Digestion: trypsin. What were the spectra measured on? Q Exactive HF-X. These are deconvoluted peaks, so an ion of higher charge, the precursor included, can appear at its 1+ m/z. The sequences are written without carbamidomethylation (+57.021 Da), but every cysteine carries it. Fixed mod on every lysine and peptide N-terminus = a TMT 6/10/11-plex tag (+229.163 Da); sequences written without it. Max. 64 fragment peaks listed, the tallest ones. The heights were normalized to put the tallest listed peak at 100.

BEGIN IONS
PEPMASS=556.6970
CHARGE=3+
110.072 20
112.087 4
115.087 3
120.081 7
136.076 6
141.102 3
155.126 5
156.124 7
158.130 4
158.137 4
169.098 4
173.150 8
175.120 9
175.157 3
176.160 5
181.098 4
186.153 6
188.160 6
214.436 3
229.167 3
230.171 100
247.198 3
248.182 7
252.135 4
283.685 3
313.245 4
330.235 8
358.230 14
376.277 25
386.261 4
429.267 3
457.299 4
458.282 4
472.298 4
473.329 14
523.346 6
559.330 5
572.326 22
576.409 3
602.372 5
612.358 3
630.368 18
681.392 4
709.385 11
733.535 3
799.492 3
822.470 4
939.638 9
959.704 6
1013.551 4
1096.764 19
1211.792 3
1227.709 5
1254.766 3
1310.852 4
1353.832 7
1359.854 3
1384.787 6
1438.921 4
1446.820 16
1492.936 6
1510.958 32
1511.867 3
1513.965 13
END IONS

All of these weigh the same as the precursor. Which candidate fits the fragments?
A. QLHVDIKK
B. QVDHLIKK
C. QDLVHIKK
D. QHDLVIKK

Option B: QVDHLIKK.

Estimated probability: 0.99
Fragment ions:
* 376.277 = y1
* 733.535 = y2
* 959.704 = y4
* 1096.764 = y5
* 1211.792 = y6
* 1310.852 = y7
* 358.230 = b1
* 457.299 = b2
* 572.326 = b3
* 709.385 = b4
* 822.470 = b5
* 330.235 = a1
* 681.392 = a4
* 110.072 = immonium H
* 230.171 = intact tag